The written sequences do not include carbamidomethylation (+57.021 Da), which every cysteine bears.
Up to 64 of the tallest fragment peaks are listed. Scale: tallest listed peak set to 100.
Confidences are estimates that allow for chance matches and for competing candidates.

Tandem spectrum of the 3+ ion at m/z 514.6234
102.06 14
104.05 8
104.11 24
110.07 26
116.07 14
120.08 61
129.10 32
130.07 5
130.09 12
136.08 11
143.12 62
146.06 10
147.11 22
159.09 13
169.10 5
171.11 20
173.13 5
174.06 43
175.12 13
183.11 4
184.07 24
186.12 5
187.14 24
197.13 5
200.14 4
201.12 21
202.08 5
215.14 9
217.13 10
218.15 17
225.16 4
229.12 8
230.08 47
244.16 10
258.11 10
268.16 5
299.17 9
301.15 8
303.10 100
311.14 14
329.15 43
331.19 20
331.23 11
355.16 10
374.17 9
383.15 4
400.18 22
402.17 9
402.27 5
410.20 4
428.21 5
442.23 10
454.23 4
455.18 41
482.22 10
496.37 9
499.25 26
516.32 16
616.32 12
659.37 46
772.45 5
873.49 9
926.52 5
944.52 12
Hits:
- AVDNVVATIE(me)NALAK (prob. 0.90)
Modifications: methylation on E10
Molecular formula: C67H116N18O23
Calculated monoisotopic mass: 1540.8461 Da
Intensity explained: 37%
Bonds covered: 10 of 14
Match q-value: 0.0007
Source protein: Large ribosomal subunit protein mL60 (mrpl31, U9W8F2)
Residues: 37-51
Residues whose order the peaks leave open: A1-V2, D3-N4, V6-T8
Explained peaks: a2 (143.12) | y6 (659.37) | int(VDN) (329.15) | y1-H2O (129.10) | b5 (499.25) | y1 (147.11) | b4 (400.18) | y2-NH3 (201.12) | b2 (171.11) | y2 (218.15) | y5 (516.32) | y1-NH3 (130.09) | y3 (331.23) | b5-NH3 (482.22) | int(IE(me)NA) (442.23) | int(NAL) (299.17) | y7 (772.45) | y4 (402.27) | y9-H2O (926.52) | int(VDNV) (428.21) | y2-H2O (200.14) | b4-NH3 (383.15)

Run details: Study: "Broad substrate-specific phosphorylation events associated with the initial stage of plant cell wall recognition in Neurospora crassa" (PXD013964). Organism(s): Neurospora crassa. Sample details: strain: FGSC 2489; genotype: wild type; medium: Vogel's salts, pre-grown on 2% sucrose; treatment: glucomannodextrins; dose: 2 mM; time: 2 minute. The proteins had been digested by trypsin. Spectra from Q Exactive.